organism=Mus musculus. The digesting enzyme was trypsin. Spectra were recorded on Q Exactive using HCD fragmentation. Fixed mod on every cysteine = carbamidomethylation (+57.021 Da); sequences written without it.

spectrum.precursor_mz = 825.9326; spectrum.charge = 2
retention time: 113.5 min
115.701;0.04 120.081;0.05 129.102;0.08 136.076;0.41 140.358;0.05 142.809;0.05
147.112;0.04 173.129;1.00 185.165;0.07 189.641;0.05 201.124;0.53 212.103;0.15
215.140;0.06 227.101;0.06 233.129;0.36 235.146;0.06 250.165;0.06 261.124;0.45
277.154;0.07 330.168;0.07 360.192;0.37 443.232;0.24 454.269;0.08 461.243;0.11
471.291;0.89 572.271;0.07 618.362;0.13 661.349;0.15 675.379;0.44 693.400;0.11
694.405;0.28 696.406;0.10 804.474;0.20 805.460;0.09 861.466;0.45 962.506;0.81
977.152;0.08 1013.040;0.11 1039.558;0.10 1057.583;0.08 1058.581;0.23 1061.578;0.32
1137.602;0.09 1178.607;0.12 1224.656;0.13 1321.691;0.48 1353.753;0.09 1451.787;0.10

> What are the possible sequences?
TVEPYVTWGFPNLK, probability 99%

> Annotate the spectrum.
y1 147.112
y4 471.291
y5 618.362
y6 675.379
y7 861.466
y8 962.506
y9 1061.578
y10 1224.656
y11 1321.691
y11²⁺ 661.349
b2 201.124
b3 330.168
y1-H2O 129.102
y4-NH3 454.269
b5-H2O 572.271
a2 173.129
int PN 212.103
int EP 227.101
int PY-CO 233.129
int PY 261.124
int PYV 360.192
immonium F 120.081
immonium Y 136.076